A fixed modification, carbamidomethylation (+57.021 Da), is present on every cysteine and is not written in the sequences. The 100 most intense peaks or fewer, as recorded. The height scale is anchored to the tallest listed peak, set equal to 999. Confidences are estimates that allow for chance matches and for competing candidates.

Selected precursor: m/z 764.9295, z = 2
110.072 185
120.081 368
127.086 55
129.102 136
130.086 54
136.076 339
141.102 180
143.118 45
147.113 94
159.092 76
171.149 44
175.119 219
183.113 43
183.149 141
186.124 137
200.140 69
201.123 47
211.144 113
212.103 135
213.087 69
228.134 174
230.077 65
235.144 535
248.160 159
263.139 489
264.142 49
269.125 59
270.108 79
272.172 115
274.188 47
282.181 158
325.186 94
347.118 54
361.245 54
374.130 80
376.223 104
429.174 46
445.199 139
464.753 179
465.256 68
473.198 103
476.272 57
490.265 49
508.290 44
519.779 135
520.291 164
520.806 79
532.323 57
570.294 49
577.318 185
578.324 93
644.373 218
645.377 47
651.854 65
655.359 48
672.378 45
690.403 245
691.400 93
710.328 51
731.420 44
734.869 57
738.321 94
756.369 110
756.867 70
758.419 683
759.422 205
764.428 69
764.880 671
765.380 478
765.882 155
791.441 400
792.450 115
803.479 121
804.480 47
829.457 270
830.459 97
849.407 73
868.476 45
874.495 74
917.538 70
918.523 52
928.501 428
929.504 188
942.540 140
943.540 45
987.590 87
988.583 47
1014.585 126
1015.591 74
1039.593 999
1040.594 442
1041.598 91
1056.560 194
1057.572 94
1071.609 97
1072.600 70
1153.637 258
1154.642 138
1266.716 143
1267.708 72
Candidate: YVLNPLAPEFIPR
Chance of being right: 0.99
Lower-ranked matches: nothing close
Modified residues: none; Explained intensity: 47%; Backbone bonds with an ion: 9 of 12; Species: Homo sapiens; Precursor neutral mass: 1527.844 Da; Stretches of unproven order: Y1-V2, P8-E9, F10-I11
Peak assignments:
y1	175.119
y2	272.172
y4	532.323
y6	758.419
y7	829.457
y8	942.540
y9	1039.593
y10	1153.637
y10++	577.318
y11	1266.716
b2	263.139
b3	376.223
b4	490.265
b5-NH3	570.294
a2	235.144
PL-CO internal	183.149
LN-CO internal	200.140
PL internal	211.144
NP internal	212.103
LN internal	228.134
PLA internal	282.181
LNP internal	325.186
F immonium	120.081
Y immonium	136.076
b2 iso1	264.142
y6 iso1	759.422
y7 iso1	830.459
y8 iso1	943.540
y9 iso1	1040.594
y9 iso2	1041.598
y10 iso1	1154.642

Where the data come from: In terms of species, the sample is from Homo sapiens. The sample: run type: fraction series; strain: Hep3B; material: cells; health: hepatocellular carcinoma; method: Q Exactive, data-dependent LC-MS/MS; fraction: fraction 15. The experiment used HCD for fragmentation.